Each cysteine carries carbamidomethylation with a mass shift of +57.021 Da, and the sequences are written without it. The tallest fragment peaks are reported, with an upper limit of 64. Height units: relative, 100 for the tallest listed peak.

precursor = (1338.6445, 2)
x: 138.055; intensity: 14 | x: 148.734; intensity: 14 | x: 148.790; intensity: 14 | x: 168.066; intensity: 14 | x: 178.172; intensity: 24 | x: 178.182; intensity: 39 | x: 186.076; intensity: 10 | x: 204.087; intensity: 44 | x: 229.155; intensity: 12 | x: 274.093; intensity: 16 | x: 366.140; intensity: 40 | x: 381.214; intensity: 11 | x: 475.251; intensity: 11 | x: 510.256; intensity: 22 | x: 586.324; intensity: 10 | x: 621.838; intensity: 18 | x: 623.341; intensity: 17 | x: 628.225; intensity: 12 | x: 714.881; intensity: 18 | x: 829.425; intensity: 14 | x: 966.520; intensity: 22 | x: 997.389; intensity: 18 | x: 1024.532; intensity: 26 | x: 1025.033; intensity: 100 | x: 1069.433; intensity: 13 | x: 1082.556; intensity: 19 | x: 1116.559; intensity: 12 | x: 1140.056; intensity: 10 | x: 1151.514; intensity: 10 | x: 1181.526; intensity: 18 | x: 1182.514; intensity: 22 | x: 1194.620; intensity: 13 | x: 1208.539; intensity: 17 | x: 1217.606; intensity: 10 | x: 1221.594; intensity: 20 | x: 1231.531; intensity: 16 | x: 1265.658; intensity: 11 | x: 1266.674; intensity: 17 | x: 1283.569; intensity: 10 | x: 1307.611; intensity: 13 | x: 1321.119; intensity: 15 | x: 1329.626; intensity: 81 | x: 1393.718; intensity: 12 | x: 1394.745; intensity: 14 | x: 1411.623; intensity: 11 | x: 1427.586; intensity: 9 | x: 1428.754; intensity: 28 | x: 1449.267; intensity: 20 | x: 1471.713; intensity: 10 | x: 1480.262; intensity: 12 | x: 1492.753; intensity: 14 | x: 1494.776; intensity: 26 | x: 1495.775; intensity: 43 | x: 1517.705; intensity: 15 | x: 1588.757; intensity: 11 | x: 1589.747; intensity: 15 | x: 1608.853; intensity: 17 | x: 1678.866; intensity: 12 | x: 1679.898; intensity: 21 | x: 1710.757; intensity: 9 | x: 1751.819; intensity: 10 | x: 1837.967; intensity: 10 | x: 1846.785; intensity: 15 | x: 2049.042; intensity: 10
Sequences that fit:
#1 AYYDDPNGTALTQ(+0.98)AEVTELIEYAK (speculative, 35%)
#2 AYYDDPN(+0.98)GTALTQAEVTELIEYAK (speculative, 10%)
The peaks do not settle the modification site.
Neutral mass: 2675.274 Da
Fragment matches, assuming the first: 381.214 y3 | 510.256 y4 | 623.341 y5 | 966.520 y8 | 1194.620 y10 | 1265.658 y11 | 1495.775 y13 | 1608.853 y14 | 1679.898 y15 | 1837.967 y17 | 2049.042 y19 | 1025.033 y19^2 | 1082.556 y20^2 | 1140.056 y21^2 | 1221.594 y22^2 | 628.225 b5 | 997.389 b9 | 1181.526 b11 | 1411.623 b13 | 1710.757 b16 | 1329.626 prec-H2O^2

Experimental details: Digested with trypsin. The fragmentation method was HCD, and the measurements were made on Orbitrap Fusion Lumos.